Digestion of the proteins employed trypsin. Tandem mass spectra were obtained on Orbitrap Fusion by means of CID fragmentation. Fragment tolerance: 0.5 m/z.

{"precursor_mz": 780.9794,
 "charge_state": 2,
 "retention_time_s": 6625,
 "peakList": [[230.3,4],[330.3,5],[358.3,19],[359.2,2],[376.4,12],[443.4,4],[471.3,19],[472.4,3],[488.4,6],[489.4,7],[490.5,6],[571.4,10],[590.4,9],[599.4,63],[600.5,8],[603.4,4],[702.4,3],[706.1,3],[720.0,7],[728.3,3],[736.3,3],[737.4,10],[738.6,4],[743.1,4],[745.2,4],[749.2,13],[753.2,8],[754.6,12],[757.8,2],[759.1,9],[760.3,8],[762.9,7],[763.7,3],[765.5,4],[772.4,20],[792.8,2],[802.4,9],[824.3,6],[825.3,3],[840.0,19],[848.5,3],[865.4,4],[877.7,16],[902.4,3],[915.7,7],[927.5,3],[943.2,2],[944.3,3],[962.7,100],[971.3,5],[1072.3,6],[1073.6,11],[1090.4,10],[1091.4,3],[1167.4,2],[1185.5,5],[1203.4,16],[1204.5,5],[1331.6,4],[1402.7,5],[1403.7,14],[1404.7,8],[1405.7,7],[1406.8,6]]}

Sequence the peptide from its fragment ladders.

Taking the precursor at m/z 780.9794 with its charge of 2+, we get a neutral mass of 1559.944 Da.

y series, read from the C-terminus, beginning at water plus a proton (19.018):
y1 376.4: +357.4 = K(+229.16)
y2 489.4: +113.0 = L/I
y3 590.4: +101.0 = T
y4 737.4: +147.0 = F
y6 962.7: +225.3 = maybe P + Q; order not shown
Spacing between the final y ion and MH+: 598.3 = residues left unassigned

b series read N-terminus first; origin at a proton (1.007):
b1 358.3: +357.3 = Q with the terminal +229.16
b2 471.3: +113.0 = L/I
b3 599.4: +128.1 = Q

From these steps alone: [+229.1629]-QLQ[225.3 Da]FTLK[+229.1629]. Leu and Ile weigh the same, so both are written L.

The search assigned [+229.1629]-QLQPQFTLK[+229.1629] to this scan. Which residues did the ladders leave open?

The gap of 225.3 is PQ, calculated 225.111.
Whole peptide: calculated 1559.944 Da, measured 1559.944.

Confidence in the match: 99%
Marked peaks: y6 at 962.7, b3 at 599.4, b2 at 471.3, b1 at 358.3, y1 at 376.4, y7-NH3 at 1073.6, a3 at 571.4, y4 at 737.4, y3 at 590.4, b3 isotope at 600.5, y2 at 489.4, a1 at 330.3, a2 at 443.4, y5-NH3 at 848.5